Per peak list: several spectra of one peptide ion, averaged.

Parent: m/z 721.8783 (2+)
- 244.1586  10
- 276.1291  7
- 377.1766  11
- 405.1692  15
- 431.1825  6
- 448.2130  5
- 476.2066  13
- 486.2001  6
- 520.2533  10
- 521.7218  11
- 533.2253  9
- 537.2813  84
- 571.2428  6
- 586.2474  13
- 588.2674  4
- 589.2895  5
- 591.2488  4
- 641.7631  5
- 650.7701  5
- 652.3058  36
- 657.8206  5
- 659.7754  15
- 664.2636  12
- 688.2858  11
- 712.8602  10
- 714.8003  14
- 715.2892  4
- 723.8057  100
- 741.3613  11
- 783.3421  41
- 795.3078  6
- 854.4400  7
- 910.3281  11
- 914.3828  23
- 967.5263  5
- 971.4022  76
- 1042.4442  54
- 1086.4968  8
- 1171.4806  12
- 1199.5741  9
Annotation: 244.16 = y(2) +PK, 741.36 = y(6), 854.44 = y(7) +L, 967.53 = y(8) +L, 657.82 = y(11)++ +TDM, 476.21 = b(4), 589.29 = b(5) +L, 1086.50 = b(9), 1199.57 = b(10) +L, 448.21 = a(4), 712.86 = parent-H2O++
ID: KTDMLLSC(+57.02)HLPK (confidence 90%)
Monoisotopic mass: 1441.7421 Da
Intensity explained: 12%
Cleavages seen: 6 of 11

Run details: The sample was prepared from Zea mays. Fragmentation by CID.